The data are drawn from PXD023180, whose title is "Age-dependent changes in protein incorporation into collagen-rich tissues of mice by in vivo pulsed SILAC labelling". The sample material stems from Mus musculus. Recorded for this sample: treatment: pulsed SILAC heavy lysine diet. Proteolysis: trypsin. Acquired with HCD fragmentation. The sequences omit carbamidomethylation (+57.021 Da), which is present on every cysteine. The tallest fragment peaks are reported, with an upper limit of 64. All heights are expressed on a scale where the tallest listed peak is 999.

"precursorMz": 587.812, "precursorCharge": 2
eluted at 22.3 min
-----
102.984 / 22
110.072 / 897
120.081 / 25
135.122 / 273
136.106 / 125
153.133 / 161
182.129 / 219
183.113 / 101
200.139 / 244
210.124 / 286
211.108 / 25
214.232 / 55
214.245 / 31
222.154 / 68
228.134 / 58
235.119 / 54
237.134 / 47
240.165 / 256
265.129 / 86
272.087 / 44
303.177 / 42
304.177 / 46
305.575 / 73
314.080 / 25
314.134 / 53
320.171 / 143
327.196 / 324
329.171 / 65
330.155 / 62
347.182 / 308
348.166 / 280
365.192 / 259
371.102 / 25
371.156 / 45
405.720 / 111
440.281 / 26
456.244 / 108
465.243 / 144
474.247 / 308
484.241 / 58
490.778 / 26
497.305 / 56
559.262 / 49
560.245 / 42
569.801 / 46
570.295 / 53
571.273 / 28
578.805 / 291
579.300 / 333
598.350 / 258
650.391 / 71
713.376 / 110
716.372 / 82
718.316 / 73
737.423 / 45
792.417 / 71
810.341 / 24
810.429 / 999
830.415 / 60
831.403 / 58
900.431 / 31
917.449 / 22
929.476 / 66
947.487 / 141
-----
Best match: QVHPDTGISSK(+6)
Chance of being right: 99%
Close rivals: n/a
Mods: a heavy SILAC label on K11 | Theoretical neutral mass: 1173.6085 Da | Explained intensity: 82% | Backbone bonds with an ion: 9 of 10 | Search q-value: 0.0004 | Precursor neutral mass: 1173.609 Da
Peak annotations: 110.072 -> imm(H); 135.122 -> y1-H2O; 136.106 -> y1-NH3; 153.133 -> y1; 200.139 -> a2; 210.124 -> b2-H2O; 211.108 -> b2-NH3; 222.154 -> y2-H2O; 228.134 -> b2; 235.119 -> int HP; 237.134 -> int VH; 240.165 -> y2; 314.134 -> int PDT; 327.196 -> y3; 347.182 -> b3-H2O; 348.166 -> b3-NH3; 365.192 -> b3; 371.156 -> int PDTG; 405.720 -> y8^2+; 440.281 -> y4; 465.243 -> y9-H2O^2+; 474.247 -> y9^2+; 484.241 -> int PDTGI; 497.305 -> y5; 559.262 -> b5-H2O; 560.245 -> b5-NH3; 571.273 -> int PDTGIS; 578.805 -> prec-H2O^2+; 579.300 -> prec-NH3^2+; 598.350 -> y6; 713.376 -> y7; 718.316 -> b7-NH3; 792.417 -> y8-H2O; 810.429 -> y8; 830.415 -> b8-H2O; 831.403 -> b8-NH3; 917.449 -> b9-H2O; 929.476 -> y9-H2O; 947.487 -> y9